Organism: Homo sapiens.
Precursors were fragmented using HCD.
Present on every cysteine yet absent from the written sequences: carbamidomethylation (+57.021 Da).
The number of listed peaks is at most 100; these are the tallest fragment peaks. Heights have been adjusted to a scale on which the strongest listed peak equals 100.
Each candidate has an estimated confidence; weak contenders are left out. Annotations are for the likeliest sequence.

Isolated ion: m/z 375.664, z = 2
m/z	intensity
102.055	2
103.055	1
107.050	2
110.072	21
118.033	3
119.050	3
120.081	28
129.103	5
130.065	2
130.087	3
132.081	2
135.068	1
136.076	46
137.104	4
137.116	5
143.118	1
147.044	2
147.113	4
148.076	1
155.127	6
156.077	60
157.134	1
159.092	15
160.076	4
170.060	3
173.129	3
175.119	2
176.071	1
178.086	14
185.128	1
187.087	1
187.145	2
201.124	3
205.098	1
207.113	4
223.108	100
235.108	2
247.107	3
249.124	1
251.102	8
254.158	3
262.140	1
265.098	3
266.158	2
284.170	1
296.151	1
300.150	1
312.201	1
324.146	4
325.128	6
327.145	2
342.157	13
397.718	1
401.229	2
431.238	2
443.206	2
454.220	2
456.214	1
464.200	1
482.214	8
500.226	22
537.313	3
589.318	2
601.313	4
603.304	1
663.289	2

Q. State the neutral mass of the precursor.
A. 749.313 Da, the result of (m/z minus 1.00728) times 2.

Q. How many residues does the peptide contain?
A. 6 amino acid residues.

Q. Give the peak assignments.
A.
- 156.077: y1
- 342.157: y2
- 443.206: y3
- 500.226: y4
- 663.289: y5
- 251.102: b2
- 324.146: y2-H2O
- 482.214: y4-H2O
- 223.108: a2
- 110.072: imm. H
- 136.076: imm. Y
- 159.092: imm. W

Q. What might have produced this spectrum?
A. SYGTWH (confidence 98%)

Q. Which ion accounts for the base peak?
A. You are looking at a2 at m/z 223.108, which corresponds to the first 2 residues (SY), charge 1+, minus CO.

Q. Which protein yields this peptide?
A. Geranylgeranyl transferase type-2 subunit alpha (RABGGTA, Q92696), residues 106 to 111.

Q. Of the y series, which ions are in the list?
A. y1, y2, y3, y4 and y5.

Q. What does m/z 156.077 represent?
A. What appears at m/z 156.077 is y1, namely the last residue (H), charge 1+.